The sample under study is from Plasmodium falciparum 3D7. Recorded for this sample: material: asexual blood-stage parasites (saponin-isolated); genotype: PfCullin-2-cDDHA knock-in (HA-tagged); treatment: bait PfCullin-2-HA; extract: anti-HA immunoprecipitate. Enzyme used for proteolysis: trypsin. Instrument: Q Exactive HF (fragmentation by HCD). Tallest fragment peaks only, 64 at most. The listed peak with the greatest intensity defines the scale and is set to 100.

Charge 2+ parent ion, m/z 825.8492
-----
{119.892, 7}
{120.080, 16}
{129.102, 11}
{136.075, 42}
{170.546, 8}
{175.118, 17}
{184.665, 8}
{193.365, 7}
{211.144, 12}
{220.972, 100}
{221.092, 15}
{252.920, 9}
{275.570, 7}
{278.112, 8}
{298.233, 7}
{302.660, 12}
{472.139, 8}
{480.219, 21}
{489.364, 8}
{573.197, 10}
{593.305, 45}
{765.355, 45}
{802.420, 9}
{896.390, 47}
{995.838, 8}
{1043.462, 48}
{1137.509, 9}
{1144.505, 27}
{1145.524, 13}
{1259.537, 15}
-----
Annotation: {"120.080": "imm(F)", "136.075": "imm(Y)", "175.118": "y1", "221.092": "b2", "278.112": "b3", "480.219": "y4", "593.305": "y5", "765.355": "y7", "896.390": "y8", "1043.462": "y9", "1144.505": "y10", "1259.537": "y11"}
Peptide: YGGNDTFMGDISSMR [confident]
Mods: none
Theoretical neutral mass: 1649.6814 Da
Mass error: +1.5 ppm
Share of listed intensity explained: 58%
Cleavages seen: 10 of 14
From protein: CPSF (Cleavage and polyadenylation specific factor), subunit A, putative (PF3D7_0317700, O77380)
Protein's organism: Plasmodium falciparum
Precursor neutral mass: 1649.684 Da
Order not shown by the fragments: Y1-G2, G9-D10, S12-M14